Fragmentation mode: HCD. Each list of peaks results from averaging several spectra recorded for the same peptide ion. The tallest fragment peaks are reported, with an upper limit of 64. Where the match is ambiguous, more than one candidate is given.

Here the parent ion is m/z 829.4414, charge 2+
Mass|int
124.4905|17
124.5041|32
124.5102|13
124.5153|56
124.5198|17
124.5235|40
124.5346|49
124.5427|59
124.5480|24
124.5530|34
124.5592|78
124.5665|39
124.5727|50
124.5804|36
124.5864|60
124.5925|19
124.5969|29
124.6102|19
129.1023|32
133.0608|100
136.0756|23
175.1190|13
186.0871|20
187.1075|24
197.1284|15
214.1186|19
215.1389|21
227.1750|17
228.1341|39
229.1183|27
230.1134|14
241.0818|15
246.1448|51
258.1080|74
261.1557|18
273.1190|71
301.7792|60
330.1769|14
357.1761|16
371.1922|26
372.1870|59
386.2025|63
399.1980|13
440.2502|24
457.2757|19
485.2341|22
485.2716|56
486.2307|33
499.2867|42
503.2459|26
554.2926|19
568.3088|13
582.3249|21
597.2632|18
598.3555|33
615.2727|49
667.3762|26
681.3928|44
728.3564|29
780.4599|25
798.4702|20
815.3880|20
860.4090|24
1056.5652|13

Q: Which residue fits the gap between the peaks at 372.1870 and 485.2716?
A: Between the peaks lies a gap of 113.0846, matching leucine or isoleucine (L/I), for which the residue mass is 113.0841.

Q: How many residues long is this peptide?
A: It contains 17 residues.

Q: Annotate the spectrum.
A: y1 at 133.0608, internal SGQ at 273.1190, internal SGQI at 386.2025, b4 at 372.1870, b5 at 485.2716, y2 at 246.1448, b7-H2O at 681.3928, y2-H2O at 228.1341, b6 at 598.3555, y2-NH3 at 229.1183, y4 at 503.2459, internal QEL at 371.1922, b8-H2O at 780.4599, b2 at 187.1075, y9 at 860.4090, y4-H2O at 485.2341, b8 at 798.4702, internal GGV at 214.1186, a5 at 457.2757, y3-H2O at 357.1761, b12 at 1056.5652

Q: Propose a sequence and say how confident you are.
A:
- VSGQILTVSGGGVQELN - confident, 99%

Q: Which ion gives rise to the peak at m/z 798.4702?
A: At m/z 798.4702 the ion is b8, which denotes the first 8 residues (VSGQILTV), charge 1+.

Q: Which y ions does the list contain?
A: y1, y2, y4 and y9.